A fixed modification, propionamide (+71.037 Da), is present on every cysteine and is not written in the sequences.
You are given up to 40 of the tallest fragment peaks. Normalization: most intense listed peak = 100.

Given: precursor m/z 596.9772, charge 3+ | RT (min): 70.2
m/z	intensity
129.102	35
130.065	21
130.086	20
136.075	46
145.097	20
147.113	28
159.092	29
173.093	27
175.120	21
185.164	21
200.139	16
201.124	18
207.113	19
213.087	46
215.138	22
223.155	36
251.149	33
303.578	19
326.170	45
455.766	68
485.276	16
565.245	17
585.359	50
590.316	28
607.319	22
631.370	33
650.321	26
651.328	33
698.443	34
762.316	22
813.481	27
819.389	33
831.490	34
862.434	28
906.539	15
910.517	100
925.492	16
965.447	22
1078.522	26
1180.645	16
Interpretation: YSQWAGSVPDLPEVIK 0.90
Calculated mass: 1787.9094 Da
Precursor error: +0.2 ppm
Bonds covered: 6 of 15
Protein's organism: Bos taurus
Measured neutral mass: 1787.910 Da
Residues the ladder does not order: Y1-W4, A5-V8, P12-I15
Annotation: 147.113 -> y1 | 585.359 -> y5 | 698.443 -> y6 | 813.481 -> y7 | 910.517 -> y8 | 455.766 -> y8^2 | 565.245 -> b4 | 129.102 -> y1-H2O | 130.086 -> y1-NH3 | 762.316 -> b7-H2O | 326.170 -> int(PDL) | 136.075 -> imm Y | 159.092 -> imm W

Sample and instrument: organism=Bos taurus. Sample conditions: strain: German Holstein; material: kidney cortex and medulla; medium: total mixed ration, 15% crude protein. Digestion: trypsin. What were the spectra measured on? Q Exactive HF.